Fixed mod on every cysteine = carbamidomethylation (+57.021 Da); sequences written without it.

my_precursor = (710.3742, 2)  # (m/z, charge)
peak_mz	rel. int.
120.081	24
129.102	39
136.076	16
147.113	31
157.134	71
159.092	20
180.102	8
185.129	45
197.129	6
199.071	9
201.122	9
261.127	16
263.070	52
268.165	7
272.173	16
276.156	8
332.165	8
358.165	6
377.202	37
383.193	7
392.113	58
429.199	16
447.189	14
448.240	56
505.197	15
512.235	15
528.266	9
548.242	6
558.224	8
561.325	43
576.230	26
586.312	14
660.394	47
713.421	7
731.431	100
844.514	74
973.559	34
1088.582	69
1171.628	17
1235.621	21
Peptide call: ALM(+15.99)DEIAVIATEK - 0.99
Mods: oxidation on M3 | Theoretical neutral mass: 1418.7327 Da | Precursor error: +0.8 ppm | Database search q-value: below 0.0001 | Species: Solanum lycopersicum | Precursor neutral mass: 1418.734 Da
Peak assignments:
m/z 129.102: y1-H2O
m/z 147.113: y1
m/z 157.134: a2
m/z 185.129: b2
m/z 261.127: internal LM(+15.99)
m/z 263.070: internal M(+15.99)D
m/z 268.165: b3-CH4SO
m/z 276.156: y2
m/z 332.165: b3
m/z 377.202: y3
m/z 383.193: b4-CH4SO
m/z 392.113: internal M(+15.99)DE
m/z 429.199: internal DEIA
m/z 447.189: b4
m/z 448.240: y4
m/z 505.197: internal LM(+15.99)DE
m/z 512.235: b5-CH4SO
m/z 548.242: a5
m/z 558.224: b5-H2O
m/z 561.325: y5
m/z 576.230: b5
m/z 660.394: y6
m/z 713.421: y7-H2O
m/z 731.431: y7
m/z 844.514: y8
m/z 973.559: y9
m/z 1088.582: y10
m/z 1171.628: y11-CH4SO
m/z 1235.621: y11

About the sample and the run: The sample originates from Solanum lycopersicum. For digestion, trypsin was used. These spectra were measured on Q Exactive.